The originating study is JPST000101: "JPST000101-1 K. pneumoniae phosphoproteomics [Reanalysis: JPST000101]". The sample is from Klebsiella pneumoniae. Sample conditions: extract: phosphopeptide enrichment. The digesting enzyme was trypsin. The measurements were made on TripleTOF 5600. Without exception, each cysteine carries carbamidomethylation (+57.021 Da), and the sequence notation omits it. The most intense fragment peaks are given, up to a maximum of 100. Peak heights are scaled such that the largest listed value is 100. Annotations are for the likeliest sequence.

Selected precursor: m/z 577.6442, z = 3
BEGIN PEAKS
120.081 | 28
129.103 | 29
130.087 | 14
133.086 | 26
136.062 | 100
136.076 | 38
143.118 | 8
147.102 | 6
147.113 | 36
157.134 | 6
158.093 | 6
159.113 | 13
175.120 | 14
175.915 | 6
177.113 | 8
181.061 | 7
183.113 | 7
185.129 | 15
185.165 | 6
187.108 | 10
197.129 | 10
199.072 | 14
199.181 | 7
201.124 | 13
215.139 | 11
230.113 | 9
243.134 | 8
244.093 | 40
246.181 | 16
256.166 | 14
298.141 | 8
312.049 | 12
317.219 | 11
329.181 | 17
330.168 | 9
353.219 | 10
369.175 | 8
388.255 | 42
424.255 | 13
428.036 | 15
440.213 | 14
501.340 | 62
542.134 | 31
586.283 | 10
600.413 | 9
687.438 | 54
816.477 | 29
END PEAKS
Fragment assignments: 147.11 is y1 +K, 246.18 is y2 +V, 317.22 is y3 +A, 159.11 is y3++, 388.26 is y4 +A, 501.34 is y5 +I, 600.41 is y6 +V, 687.44 is y7 +S, 816.48 is y8 +E, 244.09 is b3 +AGD, 586.28 is b6 +LTQ, 129.10 is y1-H2O, 130.09 is y1-NH3, 440.21 is b5-H2O, 256.17 is internal IAA, 330.17 is internal DLT
Rank 1: AGDLTQSEIESVIAAVK
Estimated probability: 0.99
Alternative assignments: none in contention
Mods: none
Chemical formula: C74H127N19O28
Calculated mass: 1729.9098 Da
Precursor mass error: +0.6 ppm
Cleavages seen: 10 of 16